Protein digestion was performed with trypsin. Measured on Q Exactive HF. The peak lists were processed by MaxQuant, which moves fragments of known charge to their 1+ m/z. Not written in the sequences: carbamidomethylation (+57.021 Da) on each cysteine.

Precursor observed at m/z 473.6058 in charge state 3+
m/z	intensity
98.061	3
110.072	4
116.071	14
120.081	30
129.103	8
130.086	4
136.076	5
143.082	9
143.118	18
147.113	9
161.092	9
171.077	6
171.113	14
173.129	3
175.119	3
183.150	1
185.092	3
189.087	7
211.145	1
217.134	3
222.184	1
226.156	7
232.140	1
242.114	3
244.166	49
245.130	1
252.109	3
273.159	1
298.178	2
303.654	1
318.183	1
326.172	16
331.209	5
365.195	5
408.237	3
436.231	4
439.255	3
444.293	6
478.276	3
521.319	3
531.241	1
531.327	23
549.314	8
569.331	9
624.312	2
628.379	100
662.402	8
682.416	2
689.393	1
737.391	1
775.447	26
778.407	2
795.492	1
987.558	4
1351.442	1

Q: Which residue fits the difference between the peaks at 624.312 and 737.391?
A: Observed difference: 113.079. Matching residue: leucine or isoleucine (L/I). Residue mass: 113.084.

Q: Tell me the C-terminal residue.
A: Lysine, K.

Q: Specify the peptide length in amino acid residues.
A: It has 13 residues.

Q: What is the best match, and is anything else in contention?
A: STALNHLLPLDPK (almost certain, 99%)

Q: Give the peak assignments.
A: {"Imm-H": 110.072, "y1-H2O": 129.103, "y1-NH3": 130.086, "y1": 147.113, "a2": 161.092, "b2-H2O": 171.077, "b2": 189.087, "y2-H2O": 226.156, "b3-H2O": 242.114, "y2": 244.166, "b6-H2O 2+": 303.654, "int(PLD)": 326.172, "int(LNH)": 365.195, "int(ALNH)": 436.231, "int(LPLD)": 439.255, "int(LNHL)": 478.276, "y5": 569.331, "b6": 624.312, "y6": 682.416, "b7": 737.391, "y7": 795.492}

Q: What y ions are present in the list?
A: y1, y2, y5, y6 and y7.

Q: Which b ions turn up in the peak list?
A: b2, b6 and b7.